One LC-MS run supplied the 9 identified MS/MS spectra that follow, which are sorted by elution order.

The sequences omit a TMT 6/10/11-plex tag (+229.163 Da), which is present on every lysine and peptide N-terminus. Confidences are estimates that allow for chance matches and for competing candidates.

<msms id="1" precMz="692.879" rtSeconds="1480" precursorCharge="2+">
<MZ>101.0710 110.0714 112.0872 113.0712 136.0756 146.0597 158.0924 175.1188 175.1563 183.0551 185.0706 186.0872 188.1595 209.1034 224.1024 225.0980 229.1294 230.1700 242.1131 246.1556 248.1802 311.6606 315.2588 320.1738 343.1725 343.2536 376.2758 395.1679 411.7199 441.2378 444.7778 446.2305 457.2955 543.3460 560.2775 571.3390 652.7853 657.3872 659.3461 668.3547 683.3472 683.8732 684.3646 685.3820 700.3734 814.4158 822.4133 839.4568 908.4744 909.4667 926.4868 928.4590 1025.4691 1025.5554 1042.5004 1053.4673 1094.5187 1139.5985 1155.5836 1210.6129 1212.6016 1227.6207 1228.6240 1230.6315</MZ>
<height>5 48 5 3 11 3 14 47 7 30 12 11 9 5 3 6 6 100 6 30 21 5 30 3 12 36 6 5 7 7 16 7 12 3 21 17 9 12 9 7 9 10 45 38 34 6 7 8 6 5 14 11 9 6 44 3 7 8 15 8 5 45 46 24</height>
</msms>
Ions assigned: 175.1188 y1; 246.1556 y2; 700.3734 y7; 814.4158 y8; 928.4590 y9; 1042.5004 y10; 343.2536 b1; 457.2955 b2; 571.3390 b3; 685.3820 b4; 839.4568 b6; 926.4868 b7; 1025.5554 b8; 1139.5985 b9; 158.0924 y1-NH3; 229.1294 y2-NH3; 343.1725 y3-NH3; 683.3472 y7-NH3; 1025.4691 y10-NH3; 668.3547 b4-NH3; 908.4744 b7-H2O; 909.4667 b7-NH3; 315.2588 a1; 543.3460 a3; 657.3872 a4; 683.8732 parent-H2O^2; 684.3646 parent-NH3^2; 186.0872 internal-NA; 224.1024 internal-PGS-H2O; 242.1131 internal-PGS; 112.0872 imm(R-NH3); 230.1700 whole tag
Top candidate: INNNPGSVNAR, near certain, 99%

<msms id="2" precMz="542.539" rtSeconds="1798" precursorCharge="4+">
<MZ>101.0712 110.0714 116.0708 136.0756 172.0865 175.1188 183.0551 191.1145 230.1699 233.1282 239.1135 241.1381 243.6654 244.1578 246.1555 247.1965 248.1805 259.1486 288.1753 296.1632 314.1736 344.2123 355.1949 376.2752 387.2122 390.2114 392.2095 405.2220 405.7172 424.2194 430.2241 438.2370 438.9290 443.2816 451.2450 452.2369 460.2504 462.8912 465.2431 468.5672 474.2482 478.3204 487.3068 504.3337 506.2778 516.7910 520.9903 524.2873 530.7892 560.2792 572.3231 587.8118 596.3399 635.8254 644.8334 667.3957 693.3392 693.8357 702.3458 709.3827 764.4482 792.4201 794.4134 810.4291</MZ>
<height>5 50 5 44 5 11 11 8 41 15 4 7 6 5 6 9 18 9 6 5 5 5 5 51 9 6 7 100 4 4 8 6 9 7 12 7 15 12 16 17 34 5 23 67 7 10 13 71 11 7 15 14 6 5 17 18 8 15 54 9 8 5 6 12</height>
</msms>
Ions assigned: 376.2752 y1; 504.3337 y2; 667.3957 y3; 764.4482 y4; 344.2123 b1; 443.2816 b2; 572.3231 b3; 709.3827 b4; 355.1949 b4^2; 810.4291 b5; 405.7172 b5^2; 474.2482 b6^2; 530.7892 b7^2; 587.8118 b8^2; 392.2095 b8^3; 644.8334 b9^2; 430.2241 b9^3; 702.3458 b10^2; 468.5672 b10^3; 487.3068 y2-NH3; 244.1578 y2-NH3^2; 792.4201 b5-H2O; 465.2431 b6-H2O^2; 635.8254 b9-H2O^2; 693.3392 b10-H2O^2; 693.8357 b10-NH3^2; 239.1135 internal-HT; 101.0712 imm(Q); 110.0714 imm(H); 136.0756 imm(Y); 230.1699 whole tag
Top candidate: NVEHTHINNDPYQK, near certain, 99%

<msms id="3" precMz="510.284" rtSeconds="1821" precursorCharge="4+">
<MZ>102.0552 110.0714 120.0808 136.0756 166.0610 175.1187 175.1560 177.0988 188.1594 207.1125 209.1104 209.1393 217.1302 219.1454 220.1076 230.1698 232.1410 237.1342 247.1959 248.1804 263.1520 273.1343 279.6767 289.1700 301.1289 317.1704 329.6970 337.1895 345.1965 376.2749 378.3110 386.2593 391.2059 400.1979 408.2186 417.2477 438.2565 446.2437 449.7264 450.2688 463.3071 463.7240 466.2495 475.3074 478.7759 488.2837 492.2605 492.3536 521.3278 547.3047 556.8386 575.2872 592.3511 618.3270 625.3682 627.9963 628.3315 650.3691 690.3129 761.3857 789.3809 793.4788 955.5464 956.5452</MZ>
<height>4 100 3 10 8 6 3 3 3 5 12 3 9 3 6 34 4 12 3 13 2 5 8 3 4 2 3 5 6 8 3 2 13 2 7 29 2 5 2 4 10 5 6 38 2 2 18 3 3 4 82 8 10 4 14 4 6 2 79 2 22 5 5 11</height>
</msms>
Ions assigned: 376.2749 y1; 463.3071 y2; 592.3511 y3; 475.3074 y4^2; 556.8386 y5^2; 625.3682 y6^2; 417.2477 y6^3; 450.2688 y7^3; 345.1965 b1; 446.2437 b2; 575.2872 b3; 690.3129 b4; 789.3809 b5; 463.7240 b6^2; 761.3857 a5; 209.1393 internal-VH-CO; 237.1342 internal-VH; 273.1343 internal-HY-CO; 301.1289 internal-HY; 400.1979 internal-VHY; 521.3278 internal-YK; 650.3691 internal-YKE; 102.0552 imm(E); 110.0714 imm(H); 136.0756 imm(Y); 230.1698 whole tag
Top candidate: DTEDVHYKESK, near certain, 99%

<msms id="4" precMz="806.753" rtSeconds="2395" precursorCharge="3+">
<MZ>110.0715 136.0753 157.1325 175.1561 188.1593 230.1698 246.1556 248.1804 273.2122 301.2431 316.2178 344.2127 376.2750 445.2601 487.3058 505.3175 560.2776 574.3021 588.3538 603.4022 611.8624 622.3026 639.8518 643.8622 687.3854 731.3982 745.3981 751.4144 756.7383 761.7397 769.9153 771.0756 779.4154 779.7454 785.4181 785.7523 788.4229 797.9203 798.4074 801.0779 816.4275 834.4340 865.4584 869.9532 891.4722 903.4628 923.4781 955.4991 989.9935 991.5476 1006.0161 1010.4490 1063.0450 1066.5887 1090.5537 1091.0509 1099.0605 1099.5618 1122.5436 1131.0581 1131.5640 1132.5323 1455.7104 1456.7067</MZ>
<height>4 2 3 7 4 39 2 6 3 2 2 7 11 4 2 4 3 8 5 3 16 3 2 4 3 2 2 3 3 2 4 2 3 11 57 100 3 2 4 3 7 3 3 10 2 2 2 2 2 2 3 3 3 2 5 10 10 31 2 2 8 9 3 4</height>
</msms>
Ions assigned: 376.2750 y1; 505.3175 y2; 643.8622 y6^2; 344.2127 b1; 445.2601 b2; 574.3021 b3; 687.3854 b4; 816.4275 b5; 903.4628 b6; 1132.5323 b8; 745.3981 b9^2; 487.3058 y2-H2O; 588.3538 y3-CH4SO; 751.4144 y4-CH4SO; 865.4584 y5-CH4SO; 611.8624 y6-CH4SO^2; 316.2178 a1; 785.4181 parent-CH4SO^3; 801.0779 parent-NH3^3; 136.0753 imm(Y); 230.1698 whole tag; 785.7523 parent-CH4SO^3 iso1
Top candidate: NTELESNDKNYM[Oxidation]EK, near certain, 98%

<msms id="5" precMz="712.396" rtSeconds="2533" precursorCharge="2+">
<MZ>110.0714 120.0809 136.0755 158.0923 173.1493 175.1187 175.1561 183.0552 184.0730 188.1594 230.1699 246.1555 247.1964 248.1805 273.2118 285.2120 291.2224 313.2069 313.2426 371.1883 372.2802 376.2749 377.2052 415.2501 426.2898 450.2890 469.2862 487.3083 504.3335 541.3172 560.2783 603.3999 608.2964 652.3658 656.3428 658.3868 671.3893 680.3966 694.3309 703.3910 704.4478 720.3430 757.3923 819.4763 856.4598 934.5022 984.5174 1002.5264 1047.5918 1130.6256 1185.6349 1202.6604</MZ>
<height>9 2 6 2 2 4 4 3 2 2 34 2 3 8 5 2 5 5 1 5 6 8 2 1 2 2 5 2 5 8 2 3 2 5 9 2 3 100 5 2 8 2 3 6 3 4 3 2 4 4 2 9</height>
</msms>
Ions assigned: 376.2749 y1; 504.3335 y2; 603.3999 y3; 704.4478 y4; 819.4763 y5; 934.5022 y6; 1047.5918 y7; 377.2052 b1; 720.3430 b4; 487.3083 y2-NH3; 426.2898 b2-CH4SO; 541.3172 b3-CH4SO; 656.3428 b4-CH4SO; 757.3923 b5-CH4SO; 856.4598 b6-CH4SO; 984.5174 b7-CH4SO; 680.3966 parent-CH4SO^2; 703.3910 parent-H2O^2; 230.1699 whole tag
Top candidate: M[Oxidation]IDDTVQK, very likely, 90%

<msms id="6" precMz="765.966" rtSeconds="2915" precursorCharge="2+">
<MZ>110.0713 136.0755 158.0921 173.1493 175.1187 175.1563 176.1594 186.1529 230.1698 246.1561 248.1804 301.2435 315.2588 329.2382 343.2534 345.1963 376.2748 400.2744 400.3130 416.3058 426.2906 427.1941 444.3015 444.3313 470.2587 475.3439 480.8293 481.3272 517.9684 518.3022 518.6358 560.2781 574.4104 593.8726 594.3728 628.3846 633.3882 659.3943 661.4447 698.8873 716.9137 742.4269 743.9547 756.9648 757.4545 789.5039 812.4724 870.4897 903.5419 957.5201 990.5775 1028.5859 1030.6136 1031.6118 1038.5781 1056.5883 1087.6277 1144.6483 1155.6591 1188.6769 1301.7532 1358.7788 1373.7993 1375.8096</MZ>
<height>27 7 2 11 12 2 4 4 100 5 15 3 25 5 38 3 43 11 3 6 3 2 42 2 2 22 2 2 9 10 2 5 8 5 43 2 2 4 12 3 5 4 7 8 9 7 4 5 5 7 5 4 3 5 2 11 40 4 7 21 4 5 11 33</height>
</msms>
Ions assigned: 376.2748 y1; 475.3439 y2; 574.4104 y3; 661.4447 y4; 789.5039 y5; 903.5419 y6; 990.5775 y7; 1087.6277 y8; 1188.6769 y9; 343.2534 b1; 444.3015 b2; 628.3846 b4; 742.4269 b5; 870.4897 b6; 957.5201 b7; 1056.5883 b8; 1155.6591 b9; 426.2906 b2-H2O; 1038.5781 b8-H2O; 315.2588 a1; 416.3058 a2; 1028.5859 a8; 756.9648 parent-H2O^2; 757.4545 parent-NH3^2; 427.1941 internal-PSNQ; 230.1698 whole tag
Top candidate: ITPSNQSVVK, near certain, 99%

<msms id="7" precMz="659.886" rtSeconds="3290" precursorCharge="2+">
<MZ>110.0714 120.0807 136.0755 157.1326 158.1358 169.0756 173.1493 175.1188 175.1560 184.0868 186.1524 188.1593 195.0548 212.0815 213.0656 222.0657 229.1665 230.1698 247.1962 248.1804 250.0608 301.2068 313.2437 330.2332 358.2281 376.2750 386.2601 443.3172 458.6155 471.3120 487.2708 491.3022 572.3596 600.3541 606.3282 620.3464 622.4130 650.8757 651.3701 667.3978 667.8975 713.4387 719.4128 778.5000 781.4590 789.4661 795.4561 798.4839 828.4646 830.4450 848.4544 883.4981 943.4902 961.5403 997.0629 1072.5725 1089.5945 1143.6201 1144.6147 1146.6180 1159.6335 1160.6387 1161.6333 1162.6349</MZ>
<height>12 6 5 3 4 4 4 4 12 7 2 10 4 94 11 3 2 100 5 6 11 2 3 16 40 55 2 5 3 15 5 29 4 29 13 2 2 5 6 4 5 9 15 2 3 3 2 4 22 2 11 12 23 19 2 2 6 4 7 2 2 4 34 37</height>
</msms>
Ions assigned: 376.2750 y1; 491.3022 y2; 606.3282 y3; 719.4128 y4; 848.4544 y5; 961.5403 y6; 358.2281 b1; 471.3120 b2; 600.3541 b3; 713.4387 b4; 828.4646 b5; 943.4902 b6; 830.4450 y5-H2O; 330.2332 a1; 443.3172 a2; 572.3596 a3; 650.8757 parent-H2O^2; 651.3701 parent-NH3^2; 230.1698 whole tag
Top candidate: QLEIDDK, very likely, 85%

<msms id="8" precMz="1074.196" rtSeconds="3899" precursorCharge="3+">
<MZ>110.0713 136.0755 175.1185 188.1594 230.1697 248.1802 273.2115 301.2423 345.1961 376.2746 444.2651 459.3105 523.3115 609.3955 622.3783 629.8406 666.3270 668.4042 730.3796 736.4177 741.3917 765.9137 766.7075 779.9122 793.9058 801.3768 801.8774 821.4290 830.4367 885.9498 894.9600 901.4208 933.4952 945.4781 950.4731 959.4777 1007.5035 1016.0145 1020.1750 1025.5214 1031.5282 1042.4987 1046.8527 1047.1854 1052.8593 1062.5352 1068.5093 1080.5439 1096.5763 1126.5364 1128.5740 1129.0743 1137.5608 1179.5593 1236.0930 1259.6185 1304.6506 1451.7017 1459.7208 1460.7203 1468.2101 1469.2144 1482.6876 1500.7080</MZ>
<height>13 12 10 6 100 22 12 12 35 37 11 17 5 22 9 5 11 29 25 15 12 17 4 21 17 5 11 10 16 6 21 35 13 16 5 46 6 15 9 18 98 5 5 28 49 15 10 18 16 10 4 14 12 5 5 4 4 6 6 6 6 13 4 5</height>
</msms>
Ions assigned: 376.2746 y1; 523.3115 y2; 345.1961 b1; 444.2651 b2; 901.4208 b6; 629.8406 b7^2; 730.3796 b9^2; 779.9122 b10^2; 830.4367 b11^2; 894.9600 b12^2; 959.4777 b13^2; 1016.0145 b14^2; 1080.5439 b15^2; 1137.5608 b16^2; 459.3105 y2-CH4SO; 622.3783 y3-CH4SO; 736.4177 y4-CH4SO; 1126.5364 y7-CH4SO; 821.4290 b11-H2O^2; 885.9498 b12-H2O^2; 950.4731 b13-H2O^2; 1007.5035 b14-NH3^2; 1052.8593 parent-CH4SO^3; 1068.5093 parent-NH3^3; 136.0755 imm(Y); 230.1697 whole tag
Top candidate: DVNNNDKSNVTEELENM[Oxidation]NYM[Oxidation]K, near certain, 99%

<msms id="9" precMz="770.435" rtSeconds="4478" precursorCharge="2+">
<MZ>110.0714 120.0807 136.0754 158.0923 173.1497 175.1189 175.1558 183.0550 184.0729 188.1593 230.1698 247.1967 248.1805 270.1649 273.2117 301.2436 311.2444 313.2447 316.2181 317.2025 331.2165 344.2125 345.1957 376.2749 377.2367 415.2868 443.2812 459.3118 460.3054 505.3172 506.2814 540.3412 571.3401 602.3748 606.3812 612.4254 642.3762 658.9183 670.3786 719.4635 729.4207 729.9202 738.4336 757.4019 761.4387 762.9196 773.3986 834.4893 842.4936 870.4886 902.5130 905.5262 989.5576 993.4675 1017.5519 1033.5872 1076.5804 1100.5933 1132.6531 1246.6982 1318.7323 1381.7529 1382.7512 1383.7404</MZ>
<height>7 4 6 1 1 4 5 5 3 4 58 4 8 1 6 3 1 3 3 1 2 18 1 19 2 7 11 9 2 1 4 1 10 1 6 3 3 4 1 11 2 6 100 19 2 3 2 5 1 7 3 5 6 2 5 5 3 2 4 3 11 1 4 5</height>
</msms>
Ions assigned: 376.2749 y1; 670.3786 y3; 344.2125 b1; 443.2812 b2; 571.3401 b3; 642.3762 b4; 757.4019 b5; 870.4886 b6; 1017.5519 b7; 459.3118 y2-CH4SO; 506.2814 y2-NH3; 606.3812 y3-CH4SO; 719.4635 y4-CH4SO; 834.4893 y5-CH4SO; 905.5262 y6-CH4SO; 1033.5872 y7-CH4SO; 1132.6531 y8-CH4SO; 1100.5933 b8-CH4SO; 316.2181 a1; 415.2868 a2; 842.4936 a6; 989.5576 a7; 738.4336 parent-CH4SO^2; 120.0807 imm(F); 230.1698 whole tag
Top candidate: NVQADLFM[Oxidation]K, very likely, 90%

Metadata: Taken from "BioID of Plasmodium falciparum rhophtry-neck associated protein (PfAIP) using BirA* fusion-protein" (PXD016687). Material from Plasmodium falciparum was analysed. Conditions of this sample: material: schizont-infected erythrocytes; genotype: PfAIP-2xFKBP-GFP with mCherry-FRB-BirA* ligase; extract: streptavidin enrichment of biotinylated proteins; method: TMT labelling, nanoLC-MS/MS Q Exactive Plus, positive DDA; mixed samples: rapalog-treated and untreated. Protein digestion was performed with trypsin.